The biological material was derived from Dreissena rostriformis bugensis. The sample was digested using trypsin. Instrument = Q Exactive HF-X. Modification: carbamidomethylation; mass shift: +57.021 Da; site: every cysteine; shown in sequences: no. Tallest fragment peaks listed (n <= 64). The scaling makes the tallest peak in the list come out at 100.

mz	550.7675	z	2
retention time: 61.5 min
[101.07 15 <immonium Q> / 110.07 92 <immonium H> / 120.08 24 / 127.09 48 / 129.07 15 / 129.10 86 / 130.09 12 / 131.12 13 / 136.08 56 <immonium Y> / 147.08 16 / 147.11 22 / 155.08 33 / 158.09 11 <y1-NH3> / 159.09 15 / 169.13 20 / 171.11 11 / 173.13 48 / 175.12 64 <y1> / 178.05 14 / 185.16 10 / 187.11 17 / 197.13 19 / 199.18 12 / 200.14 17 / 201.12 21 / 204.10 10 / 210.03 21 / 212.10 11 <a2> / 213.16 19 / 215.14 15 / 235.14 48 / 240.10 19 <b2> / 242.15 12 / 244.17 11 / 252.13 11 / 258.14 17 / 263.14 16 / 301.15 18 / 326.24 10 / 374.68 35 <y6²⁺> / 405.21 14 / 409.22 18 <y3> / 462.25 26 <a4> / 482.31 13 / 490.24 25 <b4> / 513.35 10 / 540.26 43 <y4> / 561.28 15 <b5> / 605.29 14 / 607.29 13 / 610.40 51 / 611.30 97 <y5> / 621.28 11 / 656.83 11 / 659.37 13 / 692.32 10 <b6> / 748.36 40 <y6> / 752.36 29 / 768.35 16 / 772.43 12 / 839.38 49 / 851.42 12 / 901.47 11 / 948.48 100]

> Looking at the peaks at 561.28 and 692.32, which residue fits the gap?
The step is 131.04; methionine (M) has residue mass 131.04 and matches it.

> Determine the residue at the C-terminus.
Residue: arginine (R).

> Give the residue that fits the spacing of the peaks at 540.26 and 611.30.
With a residue mass of 71.04, alanine (A) matches the gap of 71.04.

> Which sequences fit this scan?
(pyro)-QQLHAMYAR
Confidence in the match: very high, 99%

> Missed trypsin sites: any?
Zero.

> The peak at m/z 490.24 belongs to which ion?
m/z 490.24: b4, the first 4 residues (QQLH), charge 1+.